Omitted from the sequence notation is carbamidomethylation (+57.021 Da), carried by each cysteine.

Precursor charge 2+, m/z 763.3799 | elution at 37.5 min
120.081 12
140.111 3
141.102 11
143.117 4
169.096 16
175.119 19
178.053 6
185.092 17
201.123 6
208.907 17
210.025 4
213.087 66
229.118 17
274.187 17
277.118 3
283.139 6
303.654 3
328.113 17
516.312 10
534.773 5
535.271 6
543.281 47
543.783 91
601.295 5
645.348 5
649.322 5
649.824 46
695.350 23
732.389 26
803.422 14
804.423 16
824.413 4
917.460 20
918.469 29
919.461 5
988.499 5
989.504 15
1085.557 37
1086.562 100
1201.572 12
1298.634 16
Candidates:
* IDPDPANASEIEVR	0.99
Modifications: none; Chemical formula: C64H104N18O25; Monoisotopic mass: 1524.7420 Da; Mass error: +2.1 ppm; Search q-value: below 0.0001; Source protein: Activator of Hsp90 ATPase homologue 1/2-like C-terminal domain-containing protein (RAM_13650, A0A9R0U833); Residues: 91-104; Neutral mass: 1524.745 Da; Residues the ladder does not order: I1-D2, P3-D4, I11-E12
Assigned peaks: y1 175.119, y2 274.187, y4 516.312, y5 645.348, y6 732.389, y7 803.422, y8 917.460, y9 988.499, y10 1085.557, y10^2 543.281, y12^2 649.322, b2 229.118, y10-NH3^2 534.773, a2 201.123, int. PAN 283.139, int. DPD 328.113, y10-NH3^2 iso1 535.271

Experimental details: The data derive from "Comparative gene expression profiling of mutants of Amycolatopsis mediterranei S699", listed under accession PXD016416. The biological material was derived from Amycolatopsis mediterranei S699. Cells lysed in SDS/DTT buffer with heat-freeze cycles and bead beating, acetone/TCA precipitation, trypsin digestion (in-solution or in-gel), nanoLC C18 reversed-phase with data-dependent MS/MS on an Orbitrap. Sample conditions: material: cells. Digestion protease: trypsin. Instrument used: Q Exactive.